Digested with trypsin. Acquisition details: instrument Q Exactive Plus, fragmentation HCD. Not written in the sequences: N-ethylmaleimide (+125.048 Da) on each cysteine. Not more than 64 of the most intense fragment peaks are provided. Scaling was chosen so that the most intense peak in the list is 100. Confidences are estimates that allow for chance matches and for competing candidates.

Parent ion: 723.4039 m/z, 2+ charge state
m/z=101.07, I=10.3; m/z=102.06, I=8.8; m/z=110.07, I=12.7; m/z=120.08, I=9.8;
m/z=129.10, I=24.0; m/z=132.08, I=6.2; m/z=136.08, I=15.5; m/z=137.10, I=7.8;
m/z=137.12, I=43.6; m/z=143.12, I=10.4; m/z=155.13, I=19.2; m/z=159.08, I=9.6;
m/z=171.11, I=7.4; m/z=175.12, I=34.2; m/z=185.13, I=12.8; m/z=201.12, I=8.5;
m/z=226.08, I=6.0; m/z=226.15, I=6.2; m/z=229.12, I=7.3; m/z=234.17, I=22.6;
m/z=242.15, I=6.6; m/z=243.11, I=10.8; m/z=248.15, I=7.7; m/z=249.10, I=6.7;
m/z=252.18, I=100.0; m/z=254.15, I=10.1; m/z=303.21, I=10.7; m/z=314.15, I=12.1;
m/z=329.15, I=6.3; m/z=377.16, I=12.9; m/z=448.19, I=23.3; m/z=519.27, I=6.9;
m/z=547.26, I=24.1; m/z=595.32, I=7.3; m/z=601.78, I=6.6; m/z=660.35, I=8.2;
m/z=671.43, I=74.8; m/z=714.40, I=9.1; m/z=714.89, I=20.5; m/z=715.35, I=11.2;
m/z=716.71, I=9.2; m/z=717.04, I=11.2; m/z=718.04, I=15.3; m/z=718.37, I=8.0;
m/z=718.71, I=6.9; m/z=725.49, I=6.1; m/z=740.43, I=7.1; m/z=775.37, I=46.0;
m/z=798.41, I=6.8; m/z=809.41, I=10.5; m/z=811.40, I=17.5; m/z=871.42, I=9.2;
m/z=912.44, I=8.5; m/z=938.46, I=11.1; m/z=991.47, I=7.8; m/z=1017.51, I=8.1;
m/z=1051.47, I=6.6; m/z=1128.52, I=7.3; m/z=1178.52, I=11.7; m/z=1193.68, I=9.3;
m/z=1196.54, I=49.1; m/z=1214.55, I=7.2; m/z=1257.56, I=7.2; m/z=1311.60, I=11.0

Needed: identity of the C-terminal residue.
Arginine, R.

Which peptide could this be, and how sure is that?
[Gln->pyro-Glu]-QHQAVLDAGVLRR
Conf.: 0.99

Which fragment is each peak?
immonium Q = 101.07, immonium H = 110.07, y1+ = 175.12, b2+ = 249.10, b3+ = 377.16, b4+ = 448.19, a5+ = 519.27, b5+ = 547.26, b6+ = 660.35, y6+ = 671.43, p-H2O++ = 714.40, p-NH3++ = 714.89, b7+ = 775.37

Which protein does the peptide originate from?
RE15281p (Papss-RD, C9QP52), residues 555 to 567 (shared; other genes: 1).

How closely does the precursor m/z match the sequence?
The calculated value is m/z 723.4022, and the resulting error is +2.3 ppm.

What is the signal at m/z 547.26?
That peak, m/z 547.26, is b5+: the first 5 residues (QHQAV), charge 1+.

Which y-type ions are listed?
y1 and y6.